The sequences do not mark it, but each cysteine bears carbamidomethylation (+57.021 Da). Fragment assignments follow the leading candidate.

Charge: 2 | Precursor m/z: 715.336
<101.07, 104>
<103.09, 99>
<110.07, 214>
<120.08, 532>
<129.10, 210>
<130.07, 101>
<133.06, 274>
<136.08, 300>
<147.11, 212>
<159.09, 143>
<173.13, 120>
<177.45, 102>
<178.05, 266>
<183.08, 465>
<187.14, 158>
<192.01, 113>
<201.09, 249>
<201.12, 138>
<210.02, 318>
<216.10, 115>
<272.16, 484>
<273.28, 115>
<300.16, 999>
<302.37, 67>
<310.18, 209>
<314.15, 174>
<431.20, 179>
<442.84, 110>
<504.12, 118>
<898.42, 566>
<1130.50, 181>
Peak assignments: b3 (300.16) | y8 (898.42) | imm(F) (120.08) | a3 (272.16) | b2-18 (183.08) | imm(Y) (136.08) | b2 (201.09) | y1 (147.11) | y1-18 (129.10) | y2 (310.18) | y10 (1130.50) | b4 (431.20)
Likeliest peptide: [Acetyl]-SAVMTPAGFTDYK 99%
Modified residues: acetylation on the N-terminus
Calculated mass: 1428.6595 Da
Matched intensity: 62%
Backbone bonds with an ion: 6 of 12
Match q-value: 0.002
Measured neutral mass: 1428.657 Da
Residues whose order the peaks leave open: S1-A2, P6-D11

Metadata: Digestion protease: trypsin. Recorded on Orbitrap Fusion. Peaks come from MaxQuant's processed lists, in which most multiply charged fragments are given as 1+.